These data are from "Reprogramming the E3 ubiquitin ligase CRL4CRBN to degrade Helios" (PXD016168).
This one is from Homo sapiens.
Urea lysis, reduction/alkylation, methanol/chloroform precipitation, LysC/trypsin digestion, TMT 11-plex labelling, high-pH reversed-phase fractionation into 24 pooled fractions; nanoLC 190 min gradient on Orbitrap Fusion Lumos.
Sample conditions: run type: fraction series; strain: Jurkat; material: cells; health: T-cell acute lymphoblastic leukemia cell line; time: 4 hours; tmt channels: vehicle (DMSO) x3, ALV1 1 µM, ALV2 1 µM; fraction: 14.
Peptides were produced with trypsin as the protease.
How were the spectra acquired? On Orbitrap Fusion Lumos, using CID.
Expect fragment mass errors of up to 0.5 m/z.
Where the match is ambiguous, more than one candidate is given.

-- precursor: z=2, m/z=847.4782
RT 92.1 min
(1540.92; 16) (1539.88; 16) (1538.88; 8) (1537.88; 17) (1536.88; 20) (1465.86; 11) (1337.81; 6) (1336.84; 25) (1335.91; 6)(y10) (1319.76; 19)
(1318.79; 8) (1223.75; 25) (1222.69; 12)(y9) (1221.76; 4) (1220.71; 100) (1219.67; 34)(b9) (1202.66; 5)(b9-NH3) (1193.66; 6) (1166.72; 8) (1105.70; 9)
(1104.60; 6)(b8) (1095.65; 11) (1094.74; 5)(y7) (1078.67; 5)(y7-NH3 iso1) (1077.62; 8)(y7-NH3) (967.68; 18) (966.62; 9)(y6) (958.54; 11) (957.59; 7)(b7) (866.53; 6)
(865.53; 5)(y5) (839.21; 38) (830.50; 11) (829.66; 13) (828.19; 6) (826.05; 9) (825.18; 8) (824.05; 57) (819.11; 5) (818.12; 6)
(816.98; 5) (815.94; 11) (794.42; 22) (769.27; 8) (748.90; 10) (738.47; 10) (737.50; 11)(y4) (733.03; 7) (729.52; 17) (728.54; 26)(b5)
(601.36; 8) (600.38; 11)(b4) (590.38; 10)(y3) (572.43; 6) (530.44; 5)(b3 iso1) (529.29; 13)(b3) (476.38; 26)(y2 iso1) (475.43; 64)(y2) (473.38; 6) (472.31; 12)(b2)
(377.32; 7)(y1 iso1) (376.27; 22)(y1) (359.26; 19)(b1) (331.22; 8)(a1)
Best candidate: (tmt)-ELGAQTQFDVK(tmt)
How sure: almost certain
PTMs: a TMT 6/10/11-plex tag on the N-terminus and a TMT 6/10/11-plex tag on K11
Molecular formula: C70[13C]8H126N16[15N]2O23
Error: -2.0 ppm
Backbone bonds with an ion: 10 of 10
Source protein: Eukaryotic translation initiation factor 5 (EIF5, P55010)
Species: Homo sapiens
Measured neutral mass: 1692.942 Da
Stretches of unproven order: none